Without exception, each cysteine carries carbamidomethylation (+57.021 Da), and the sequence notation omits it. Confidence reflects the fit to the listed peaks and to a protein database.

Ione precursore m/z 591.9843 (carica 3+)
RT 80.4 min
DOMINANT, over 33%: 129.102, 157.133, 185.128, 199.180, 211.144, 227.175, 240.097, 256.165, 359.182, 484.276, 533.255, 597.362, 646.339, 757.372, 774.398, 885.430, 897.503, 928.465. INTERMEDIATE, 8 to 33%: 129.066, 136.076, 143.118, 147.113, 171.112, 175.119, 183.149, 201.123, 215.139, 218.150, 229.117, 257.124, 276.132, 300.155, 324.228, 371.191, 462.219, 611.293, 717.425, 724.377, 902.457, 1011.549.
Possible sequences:
  LAAVEIFQQQIADEAK, 99%
Molecular formula: C79H128N20O26 | Calculated mass: 1772.9309 Da | Measured neutral mass: 1772.931 Da | Stretches of unproven order: L1-A2, V4-E5, F7-Q8, D13-E14
Fragment annotation: 129.102 -> y1-18, 143.118 -> AV-28 internal, 147.113 -> y1, 157.133 -> a2, 171.112 -> AV internal, 185.128 -> b2, 201.123 -> y2-17, 218.150 -> y2, 229.117 -> VE internal, 256.165 -> b3, 257.124 -> QQ internal, 276.132 -> FQ internal, 300.155 -> AVE internal, 371.191 -> AAVE internal, 462.219 -> y4, 484.276 -> b5, 533.255 -> y5, 597.362 -> b6, 646.339 -> y6, 757.372 -> y7-17, 774.398 -> y7, 885.430 -> y8-17, 902.457 -> y8

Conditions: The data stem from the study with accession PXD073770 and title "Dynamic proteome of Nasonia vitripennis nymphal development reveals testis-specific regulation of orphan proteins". Sampled organism(s): Nasonia vitripennis. Digestion enzyme: trypsin. The instrument was Q Exactive HF.